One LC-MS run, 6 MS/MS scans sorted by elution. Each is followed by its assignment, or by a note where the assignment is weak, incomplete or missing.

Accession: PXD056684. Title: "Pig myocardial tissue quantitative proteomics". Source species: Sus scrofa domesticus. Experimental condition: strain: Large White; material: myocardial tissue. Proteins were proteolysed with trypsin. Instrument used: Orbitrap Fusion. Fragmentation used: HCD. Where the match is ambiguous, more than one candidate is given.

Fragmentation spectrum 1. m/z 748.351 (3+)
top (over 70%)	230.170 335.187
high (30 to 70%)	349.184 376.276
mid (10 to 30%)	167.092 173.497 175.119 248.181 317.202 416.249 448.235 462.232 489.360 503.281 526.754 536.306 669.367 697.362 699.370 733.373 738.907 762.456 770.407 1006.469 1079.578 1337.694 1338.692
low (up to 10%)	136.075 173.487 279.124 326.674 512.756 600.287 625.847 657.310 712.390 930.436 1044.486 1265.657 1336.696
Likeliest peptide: [+229.1629]-SWH[+57.0215]PEEFNC[+57.0215]AYC[+57.0215]K[+229.1629]
Reliability: 90%
Fragment ions: 136.075 Y immonium, 230.170 intact tag, 317.202 b1, 349.184 b3(2+), 376.276 y1, 462.232 b5(2+), 503.281 b2, 526.754 b6(2+), 536.306 y2, 600.287 b7(2+), 657.310 b8(2+), 669.367 a3, 697.362 b3, 699.370 y3, 770.407 y4, 930.436 y5, 1044.486 y6

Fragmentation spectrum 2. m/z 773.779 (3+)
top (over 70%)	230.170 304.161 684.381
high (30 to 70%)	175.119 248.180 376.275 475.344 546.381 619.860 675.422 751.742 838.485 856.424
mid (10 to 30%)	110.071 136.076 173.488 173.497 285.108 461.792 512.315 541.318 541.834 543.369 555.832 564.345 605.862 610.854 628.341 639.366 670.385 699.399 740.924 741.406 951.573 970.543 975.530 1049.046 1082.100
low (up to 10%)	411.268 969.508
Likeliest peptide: [+229.1629]-K[+229.1629]AYTTSQEIYEAVK[+229.1629] picked at isotope +1
Reliability: 99%
Fragment ions: 136.076 Y immonium, 230.170 intact tag, 376.275 y1, 411.268 b3(2+), 461.792 b4(2+), 475.344 y2, 512.315 b5(2+), 546.381 y3, 555.832 b6(2+), 610.854 b7-H2O(2+), 619.860 b7(2+), 675.422 y4, 684.381 b8(2+), 740.924 b9(2+), 838.485 y5, 951.573 y6

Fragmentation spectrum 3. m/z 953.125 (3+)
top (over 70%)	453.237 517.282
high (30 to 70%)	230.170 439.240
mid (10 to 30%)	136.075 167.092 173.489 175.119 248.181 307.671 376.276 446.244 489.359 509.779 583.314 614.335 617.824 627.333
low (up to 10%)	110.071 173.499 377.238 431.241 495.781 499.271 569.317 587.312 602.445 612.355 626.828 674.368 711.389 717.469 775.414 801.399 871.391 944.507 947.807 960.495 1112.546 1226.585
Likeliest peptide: [+229.1629]-SEAPPH[+57.0215]IFSISDNAYQYM[+15.9949]LTDR
Reliability: 40%
Fragment ions: 110.071 H immonium, 136.075 Y immonium, 175.119 y1, 230.170 intact tag, 446.244 b2, 453.237 b6(2+), 499.271 b3-H2O, 509.779 b7(2+), 517.282 b3, 583.314 b8(2+), 587.312 y5-CH4SO, 614.335 b4, 617.824 b9-H2O(2+), 626.828 b9(2+), 674.368 b10-H2O(2+), 711.389 b5, 1226.585 y10-CH4SO

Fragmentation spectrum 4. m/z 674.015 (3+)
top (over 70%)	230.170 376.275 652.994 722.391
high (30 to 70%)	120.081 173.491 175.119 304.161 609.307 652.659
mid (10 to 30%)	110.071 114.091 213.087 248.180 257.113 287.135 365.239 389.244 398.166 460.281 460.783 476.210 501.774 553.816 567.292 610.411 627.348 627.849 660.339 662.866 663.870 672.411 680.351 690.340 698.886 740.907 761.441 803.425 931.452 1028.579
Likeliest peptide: [+229.1629]-SLDDDGLGPDDSVAGK[+229.1629] picked at isotope +1
Reliability: 30%
Fragment ions: 230.170 intact tag, 376.275 y1, 660.339 b4, 672.411 y5-H2O, 680.351 y12(2+)

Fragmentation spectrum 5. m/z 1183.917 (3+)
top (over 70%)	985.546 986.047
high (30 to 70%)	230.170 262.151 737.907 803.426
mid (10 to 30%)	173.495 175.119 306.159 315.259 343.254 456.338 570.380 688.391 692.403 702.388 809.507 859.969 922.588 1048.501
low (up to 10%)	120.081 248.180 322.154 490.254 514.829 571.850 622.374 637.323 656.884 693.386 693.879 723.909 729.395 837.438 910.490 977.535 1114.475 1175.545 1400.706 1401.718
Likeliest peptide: [+229.1629]-LK[+229.1629]EAQNTC[+57.0215]AMLTTFNEIDM[+15.9949]SNIQDMR picked at isotope +1
Reliability: 75%
Could also be: [+229.1629]-LK[+229.1629]EAQNTC[+57.0215]AMLTTFNEIDMSNIQDM[+15.9949]R picked at isotope +1, 15%
The peaks do not settle the modification site.
Fragment ions for the leading candidate: 120.081 F immonium, 175.119 y1, 230.170 intact tag, 306.159 y2, 315.259 a1, 343.254 b1, 514.829 b5(2+), 571.850 b6(2+), 622.374 b7(2+), 693.386 b8-H2O(2+), 693.879 b8-NH3(2+), 702.388 b8(2+), 729.395 b9-NH3(2+), 737.907 b9(2+), 803.426 b10(2+), 859.969 b11(2+), 910.490 b12(2+)

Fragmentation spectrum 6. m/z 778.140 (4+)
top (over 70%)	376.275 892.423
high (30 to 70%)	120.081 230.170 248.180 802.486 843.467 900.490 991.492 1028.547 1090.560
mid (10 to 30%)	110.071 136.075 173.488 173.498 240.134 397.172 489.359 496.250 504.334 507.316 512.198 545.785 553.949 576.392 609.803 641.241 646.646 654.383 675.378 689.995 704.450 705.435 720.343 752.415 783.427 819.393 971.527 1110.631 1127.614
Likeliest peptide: [+229.1629]-DGDK[+229.1629]N[+0.9840]NDGRIDYDEFLEFMK[+229.1629]
Reliability: 40%
Could also be: [+229.1629]-DGDK[+229.1629]NN[+0.9840]DGRIDYDEFLEFMK[+229.1629], 40%
The peaks do not settle the modification site.
Fragment ions for the leading candidate: 120.081 F immonium, 136.075 Y immonium, 230.170 intact tag, 376.275 y1, 507.316 y2, 553.949 b11(3+), 609.803 b7(2+), 646.646 b13(3+), 654.383 y3, 783.427 y4, 819.393 b17(3+), 971.527 b5-H2O